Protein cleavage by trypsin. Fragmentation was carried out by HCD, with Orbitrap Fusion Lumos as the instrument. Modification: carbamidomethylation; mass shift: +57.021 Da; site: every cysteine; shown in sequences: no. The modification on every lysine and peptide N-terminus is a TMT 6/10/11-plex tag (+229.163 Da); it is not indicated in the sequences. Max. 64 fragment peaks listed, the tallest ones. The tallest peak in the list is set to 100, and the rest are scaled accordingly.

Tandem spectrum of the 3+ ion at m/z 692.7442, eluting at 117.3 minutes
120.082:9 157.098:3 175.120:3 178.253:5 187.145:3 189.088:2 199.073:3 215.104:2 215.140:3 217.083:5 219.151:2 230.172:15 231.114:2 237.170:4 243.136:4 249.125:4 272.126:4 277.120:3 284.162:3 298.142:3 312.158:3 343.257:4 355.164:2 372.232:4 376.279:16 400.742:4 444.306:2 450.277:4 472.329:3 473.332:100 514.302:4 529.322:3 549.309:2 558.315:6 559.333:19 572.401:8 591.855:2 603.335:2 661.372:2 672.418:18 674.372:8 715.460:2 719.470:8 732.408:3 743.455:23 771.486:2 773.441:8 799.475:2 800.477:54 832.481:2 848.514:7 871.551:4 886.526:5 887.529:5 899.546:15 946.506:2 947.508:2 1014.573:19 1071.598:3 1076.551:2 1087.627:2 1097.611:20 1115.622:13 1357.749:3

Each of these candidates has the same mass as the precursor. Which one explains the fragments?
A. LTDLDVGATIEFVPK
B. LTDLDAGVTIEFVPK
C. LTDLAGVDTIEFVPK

Best fit: C
Ion matches (b and y): 14 for A, 13 for B and 16 for C.

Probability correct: 99%
Fragment assignments:
120.082,Imm-F
157.098,GV internal
187.145,TI-CO internal
189.088,TD-CO internal
199.073,TD-H2O internal
215.104,VD internal
215.140,TI internal
217.083,TD internal
230.172,intact tag
237.170,y2++
243.136,IE internal
249.125,EF-CO internal
272.126,GVD internal
277.120,EF internal
343.257,b1
376.279,y1
444.306,b2
473.332,y2
559.333,b3
572.401,y3
672.418,b4
715.460,a5
719.470,y4
743.455,b5
800.477,b6
848.514,y5
871.551,a7
899.546,b7
1014.573,b8
1087.627,a9
1097.611,b9-H2O
1115.622,b9
1357.749,b11